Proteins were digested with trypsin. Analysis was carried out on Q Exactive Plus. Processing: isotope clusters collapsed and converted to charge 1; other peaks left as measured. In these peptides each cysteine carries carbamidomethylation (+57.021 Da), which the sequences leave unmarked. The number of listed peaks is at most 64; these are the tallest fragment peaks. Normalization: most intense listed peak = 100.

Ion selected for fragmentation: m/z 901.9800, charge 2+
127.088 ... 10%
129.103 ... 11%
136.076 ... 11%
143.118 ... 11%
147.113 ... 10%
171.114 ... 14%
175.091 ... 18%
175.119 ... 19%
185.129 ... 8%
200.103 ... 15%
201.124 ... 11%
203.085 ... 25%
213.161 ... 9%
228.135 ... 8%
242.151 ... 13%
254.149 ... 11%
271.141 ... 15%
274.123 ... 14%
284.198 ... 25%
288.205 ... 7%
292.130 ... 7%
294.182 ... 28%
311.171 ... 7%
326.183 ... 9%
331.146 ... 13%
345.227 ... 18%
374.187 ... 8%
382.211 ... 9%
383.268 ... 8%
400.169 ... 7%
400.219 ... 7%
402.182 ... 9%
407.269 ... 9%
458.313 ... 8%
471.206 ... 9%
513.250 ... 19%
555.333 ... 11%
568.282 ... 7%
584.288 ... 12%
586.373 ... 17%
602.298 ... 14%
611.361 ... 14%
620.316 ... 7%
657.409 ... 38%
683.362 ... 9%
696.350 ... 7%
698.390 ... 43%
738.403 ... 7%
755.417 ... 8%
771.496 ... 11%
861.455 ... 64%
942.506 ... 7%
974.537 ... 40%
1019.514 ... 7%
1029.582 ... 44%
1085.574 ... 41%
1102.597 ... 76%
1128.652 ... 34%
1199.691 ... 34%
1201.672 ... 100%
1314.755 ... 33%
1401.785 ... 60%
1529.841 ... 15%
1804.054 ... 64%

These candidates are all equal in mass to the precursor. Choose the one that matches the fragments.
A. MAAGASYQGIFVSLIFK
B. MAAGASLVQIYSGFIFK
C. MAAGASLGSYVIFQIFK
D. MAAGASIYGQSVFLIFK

B. b and y ion matches: 10 for A, 18 for B, 12 for C and 12 for D.

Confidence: firm
Identified fragments:
147.113	y1
294.182	y2
407.269	y3
611.361	y5
698.390	y6
861.455	y7
974.537	y8
1102.597	y9
1201.672	y10
1314.755	y11
1401.785	y12
1529.841	y14
203.085	b2
274.123	b3
331.146	b4
402.182	b5
602.298	b7
942.506	b10
129.103	y1-H2O
1085.574	y9-NH3
471.206	b6-H2O
584.288	b7-H2O
683.362	b8-H2O
175.091	a2
374.187	a5
200.103	internal AAG
201.124	internal SL
213.161	internal LV
228.135	internal VQ
242.151	internal QI
271.141	internal AAGA
292.130	internal SGF
136.076	imm(Y)